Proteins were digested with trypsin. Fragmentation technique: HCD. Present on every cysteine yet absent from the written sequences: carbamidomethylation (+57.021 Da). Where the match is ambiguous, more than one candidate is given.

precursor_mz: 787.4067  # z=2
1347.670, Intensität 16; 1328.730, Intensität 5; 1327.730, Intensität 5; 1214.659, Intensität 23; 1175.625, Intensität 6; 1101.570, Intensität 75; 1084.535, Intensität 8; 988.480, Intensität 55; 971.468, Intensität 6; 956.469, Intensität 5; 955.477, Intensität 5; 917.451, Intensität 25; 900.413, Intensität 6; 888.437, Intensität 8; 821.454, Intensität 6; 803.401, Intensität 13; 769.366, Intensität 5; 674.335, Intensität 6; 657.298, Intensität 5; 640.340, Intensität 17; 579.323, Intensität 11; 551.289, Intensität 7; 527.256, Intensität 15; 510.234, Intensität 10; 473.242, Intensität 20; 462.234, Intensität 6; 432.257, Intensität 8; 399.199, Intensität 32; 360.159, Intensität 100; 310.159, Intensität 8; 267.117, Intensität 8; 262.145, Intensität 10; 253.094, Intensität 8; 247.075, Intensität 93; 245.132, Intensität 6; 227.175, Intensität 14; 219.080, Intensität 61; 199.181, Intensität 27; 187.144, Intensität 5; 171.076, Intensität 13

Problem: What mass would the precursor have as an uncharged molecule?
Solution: Computed: 1572.799 Da. Method: (m/z − 1.00728) × 2.

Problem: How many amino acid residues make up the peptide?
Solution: The peptide is 13 residues long.

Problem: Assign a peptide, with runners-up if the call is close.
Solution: DMLILANYLQHDK, 99%

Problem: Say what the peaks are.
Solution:
m/z 360.16: b3
m/z 247.08: b2
m/z 1101.57: y9
m/z 219.08: a2
m/z 988.48: y8
m/z 399.20: y3
m/z 199.18: LI-CO internal
m/z 917.45: y7
m/z 1214.66: y10
m/z 473.24: b4
m/z 640.34: y5
m/z 527.26: y4
m/z 227.18: LI internal
m/z 803.40: y6
m/z 510.23: y4-NH3
m/z 253.09: HD internal
m/z 1084.54: y9-NH3
m/z 551.29: y9(2+)
m/z 971.47: y8-NH3
m/z 245.13: ML internal
m/z 900.41: y7-NH3
m/z 462.23: LANY internal
m/z 1175.63: b10
m/z 1328.73: y11 M+1
m/z 1327.73: y11